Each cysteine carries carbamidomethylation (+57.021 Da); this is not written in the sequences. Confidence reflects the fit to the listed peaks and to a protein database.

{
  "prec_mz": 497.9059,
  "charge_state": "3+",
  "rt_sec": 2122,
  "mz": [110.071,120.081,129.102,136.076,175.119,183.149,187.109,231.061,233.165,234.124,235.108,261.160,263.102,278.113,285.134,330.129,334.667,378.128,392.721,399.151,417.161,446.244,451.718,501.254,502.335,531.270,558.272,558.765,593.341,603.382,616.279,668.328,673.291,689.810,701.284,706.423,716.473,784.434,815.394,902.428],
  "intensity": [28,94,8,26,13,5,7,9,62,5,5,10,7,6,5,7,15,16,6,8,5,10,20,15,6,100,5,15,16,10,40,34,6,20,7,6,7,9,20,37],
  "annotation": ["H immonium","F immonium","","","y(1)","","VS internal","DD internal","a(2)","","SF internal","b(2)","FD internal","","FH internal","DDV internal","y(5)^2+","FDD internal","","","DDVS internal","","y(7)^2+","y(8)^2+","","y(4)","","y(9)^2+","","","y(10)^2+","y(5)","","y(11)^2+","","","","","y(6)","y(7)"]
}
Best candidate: LFDDVSFHPCVR
Certainty: 99%
Other contenders: none
Mods: only the fixed ones; Elemental formula: C67H98N18O19S; Cleavages seen: 9 of 11; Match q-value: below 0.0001; Protein: MHD domain-containing protein (NEZAVI_LOCUS5793, A0A9P0H506); Protein positions: 227-238; Organism: Nezara viridula

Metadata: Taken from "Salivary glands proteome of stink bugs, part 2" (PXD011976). The origin of the sample is Nezara viridula. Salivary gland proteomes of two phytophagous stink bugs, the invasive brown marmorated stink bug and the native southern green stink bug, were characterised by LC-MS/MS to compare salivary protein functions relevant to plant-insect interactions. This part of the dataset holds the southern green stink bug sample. Experimental condition: material: salivary glands; sex and stage: mature female; extract: soluble protein extract, trypsin digest. Proteins were cut into peptides with trypsin. The spectra were recorded on Q Exactive Plus.